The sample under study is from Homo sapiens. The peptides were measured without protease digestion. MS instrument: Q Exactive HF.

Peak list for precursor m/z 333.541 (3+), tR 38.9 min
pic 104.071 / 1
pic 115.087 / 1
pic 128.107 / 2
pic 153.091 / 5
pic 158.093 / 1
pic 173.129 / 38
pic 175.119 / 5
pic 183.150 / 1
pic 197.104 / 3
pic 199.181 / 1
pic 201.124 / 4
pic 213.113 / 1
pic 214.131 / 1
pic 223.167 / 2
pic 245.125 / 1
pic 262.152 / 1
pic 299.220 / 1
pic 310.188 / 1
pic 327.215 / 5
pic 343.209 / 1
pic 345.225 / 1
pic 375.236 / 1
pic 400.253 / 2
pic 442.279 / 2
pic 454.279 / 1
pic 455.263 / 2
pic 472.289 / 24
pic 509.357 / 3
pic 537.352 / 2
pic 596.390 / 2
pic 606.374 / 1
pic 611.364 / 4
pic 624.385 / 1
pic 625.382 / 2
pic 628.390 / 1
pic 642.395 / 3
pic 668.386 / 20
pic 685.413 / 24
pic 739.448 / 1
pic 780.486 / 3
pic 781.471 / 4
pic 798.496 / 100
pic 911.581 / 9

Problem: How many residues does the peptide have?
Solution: 9 residues.

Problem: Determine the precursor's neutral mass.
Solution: Computed: 997.601 Da. Method: (m/z − 1.00728) × 3.

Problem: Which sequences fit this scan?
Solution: SLLGRPLSR, 0.99

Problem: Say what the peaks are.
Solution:
  158.093 y1-NH3
  173.129 a2
  175.119 y1
  201.124 b2
  214.131 internal GR
  245.125 y2-NH3
  262.152 y2
  327.215 internal LGR
  343.209 y6^2
  375.236 y3
  454.279 y4-H2O
  455.263 y4-NH3
  472.289 y4
  596.390 a6
  606.374 b6-H2O
  611.364 y5-NH3
  624.385 b6
  628.390 y5
  668.386 y6-NH3
  685.413 y6
  780.486 y7-H2O
  781.471 y7-NH3
  798.496 y7
  911.581 y8

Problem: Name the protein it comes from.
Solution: Peroxisomal ATPase PEX1 (PEX1, O43933), residues 573 to 581.

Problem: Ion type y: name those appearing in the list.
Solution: y1, y2, y3, y4, y5, y6, y7 and y8.

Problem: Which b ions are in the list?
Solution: b2 and b6.

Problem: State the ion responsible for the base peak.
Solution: m/z 798.496 is labelled y7, which refers to the last 7 residues (LGRPLSR), charge 1+.